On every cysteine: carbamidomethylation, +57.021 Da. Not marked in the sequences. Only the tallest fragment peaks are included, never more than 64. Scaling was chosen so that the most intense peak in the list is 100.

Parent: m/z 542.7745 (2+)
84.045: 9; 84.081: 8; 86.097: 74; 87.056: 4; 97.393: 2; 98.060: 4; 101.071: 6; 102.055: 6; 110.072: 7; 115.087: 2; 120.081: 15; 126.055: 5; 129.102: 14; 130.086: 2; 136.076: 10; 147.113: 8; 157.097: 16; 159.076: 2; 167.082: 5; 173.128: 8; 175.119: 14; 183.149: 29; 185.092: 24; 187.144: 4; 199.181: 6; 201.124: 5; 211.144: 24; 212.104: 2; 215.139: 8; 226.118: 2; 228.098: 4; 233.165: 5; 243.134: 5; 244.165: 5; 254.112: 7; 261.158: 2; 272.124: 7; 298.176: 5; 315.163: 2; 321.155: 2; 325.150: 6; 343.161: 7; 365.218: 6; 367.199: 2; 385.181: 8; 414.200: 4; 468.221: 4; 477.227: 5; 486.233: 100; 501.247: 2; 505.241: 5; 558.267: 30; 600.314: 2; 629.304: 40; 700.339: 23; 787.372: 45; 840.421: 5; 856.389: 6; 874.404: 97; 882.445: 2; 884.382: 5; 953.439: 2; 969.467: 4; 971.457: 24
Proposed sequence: LPSSAAGYYR (0.99)
Molecular formula: C49H73N13O15
Share of listed intensity explained: 76%
Neutral mass: 1083.534 Da
Residues whose order the peaks leave open: none
Ions assigned:
84.045: 9 ?; 84.081: 8 ?; 86.097: 74 Imm-L/I; 87.056: 4 ?; 97.393: 2 ?; 98.060: 4 ?; 101.071: 6 ?; 102.055: 6 ?; 110.072: 7 ?; 115.087: 2 ?; 120.081: 15 ?; 126.055: 5 ?; 129.102: 14 ?; 130.086: 2 ?; 136.076: 10 Imm-Y; 147.113: 8 ?; 157.097: 16 int PS-CO; 159.076: 2 int SA; 167.082: 5 int PS-H2O; 173.128: 8 ?; 175.119: 14 y1; 183.149: 29 a2; 185.092: 24 int PS; 187.144: 4 ?; 199.181: 6 ?; 201.124: 5 ?; 211.144: 24 b2; 212.104: 2 ?; 215.139: 8 ?; 226.118: 2 ?; 228.098: 4 ?; 233.165: 5 ?; 243.134: 5 ?; 244.165: 5 ?; 254.112: 7 int PSS-H2O; 261.158: 2 ?; 272.124: 7 int PSS; 298.176: 5 b3; 315.163: 2 ?; 321.155: 2 y2-NH3; 325.150: 6 ?; 343.161: 7 int PSSA; 365.218: 6 ?; 367.199: 2 b4-H2O; 385.181: 8 y7-H2O^2; 414.200: 4 int PSSAA; 468.221: 4 ?; 477.227: 5 y9-H2O^2; 486.233: 100 y9^2; 501.247: 2 y3; 505.241: 5 ?; 558.267: 30 y4; 600.314: 2 ?; 629.304: 40 y5; 700.339: 23 y6; 787.372: 45 y7; 840.421: 5 ?; 856.389: 6 y8-H2O; 874.404: 97 y8; 882.445: 2 ?; 884.382: 5 ?; 953.439: 2 y9-H2O; 969.467: 4 ?; 971.457: 24 y9

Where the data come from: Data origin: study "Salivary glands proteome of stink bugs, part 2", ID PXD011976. Organism: Nezara viridula. The sample was digested using trypsin. Acquisition was done on Q Exactive Plus.